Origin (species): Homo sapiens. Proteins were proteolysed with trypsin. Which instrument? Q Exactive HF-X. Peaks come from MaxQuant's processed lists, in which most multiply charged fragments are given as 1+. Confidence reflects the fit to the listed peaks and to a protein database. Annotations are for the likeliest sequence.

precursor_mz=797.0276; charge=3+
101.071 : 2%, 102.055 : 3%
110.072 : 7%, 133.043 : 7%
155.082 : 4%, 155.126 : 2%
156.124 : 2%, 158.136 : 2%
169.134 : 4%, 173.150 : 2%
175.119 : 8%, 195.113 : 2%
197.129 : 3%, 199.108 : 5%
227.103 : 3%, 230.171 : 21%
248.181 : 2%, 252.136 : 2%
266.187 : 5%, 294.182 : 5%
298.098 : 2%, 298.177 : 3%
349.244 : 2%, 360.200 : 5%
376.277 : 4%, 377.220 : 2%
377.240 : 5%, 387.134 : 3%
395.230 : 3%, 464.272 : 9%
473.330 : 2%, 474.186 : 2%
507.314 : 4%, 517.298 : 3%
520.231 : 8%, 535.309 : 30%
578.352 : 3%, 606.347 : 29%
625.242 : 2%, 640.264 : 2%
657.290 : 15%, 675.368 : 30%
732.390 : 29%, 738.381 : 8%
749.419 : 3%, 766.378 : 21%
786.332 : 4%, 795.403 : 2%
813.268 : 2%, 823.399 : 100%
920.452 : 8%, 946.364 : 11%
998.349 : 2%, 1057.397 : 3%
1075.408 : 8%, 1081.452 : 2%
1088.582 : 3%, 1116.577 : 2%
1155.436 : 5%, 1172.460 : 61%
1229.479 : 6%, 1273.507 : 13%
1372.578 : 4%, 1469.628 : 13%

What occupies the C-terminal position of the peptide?
Arginine, written R.

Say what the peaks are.
| m/z | ion |
|---|---|
| 101.07 | imm Q |
| 102.06 | imm E |
| 110.07 | imm H |
| 133.04 | imm C(cam) |
| 155.08 | int(GP) |
| 169.13 | int(PV-CO) |
| 175.12 | y(1) |
| 195.11 | int(PP) |
| 197.13 | int(PV) |
| 199.11 | int(TP) |
| 227.10 | int(PE) |
| 230.17 | cleaved tag |
| 252.14 | int(GPP) |
| 294.18 | int(PPV) |
| 298.10 | int(HC(cam)) |
| 298.18 | int(PVT) |
| 349.24 | a(1) |
| 360.20 | y(3) |
| 377.24 | b(1) |
| 387.13 | int(PEC(cam)) |
| 395.23 | int(PPVT) |
| 464.27 | b(2) |
| 507.31 | a(3) |
| 517.30 | b(3)-H2O |
| 520.23 | y(4) |
| 535.31 | b(3) |
| 578.35 | a(4) |
| 606.35 | b(4) |
| 640.26 | y(5)-NH3 |
| 657.29 | y(5) |
| 738.38 | a(5) |
| 766.38 | b(5) |
| 786.33 | y(6) |
| 795.40 | a(6) |
| 813.27 | int(PEC(cam)EHC(cam)) |
| 823.40 | b(6) |
| 920.45 | b(7) |
| 946.36 | y(7) |
| 1057.40 | y(8)-H2O |
| 1075.41 | y(8) |
| 1088.58 | a(9) |
| 1116.58 | b(9) |
| 1155.44 | y(9)-NH3 |
| 1172.46 | y(9) |
| 1273.51 | y(10) |
| 1372.58 | y(11) |
| 1469.63 | y(12) |

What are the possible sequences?
(tmt)-FSAAC(cam)GPPVTPEC(cam)EHC(cam)GQR
Match probability: 0.99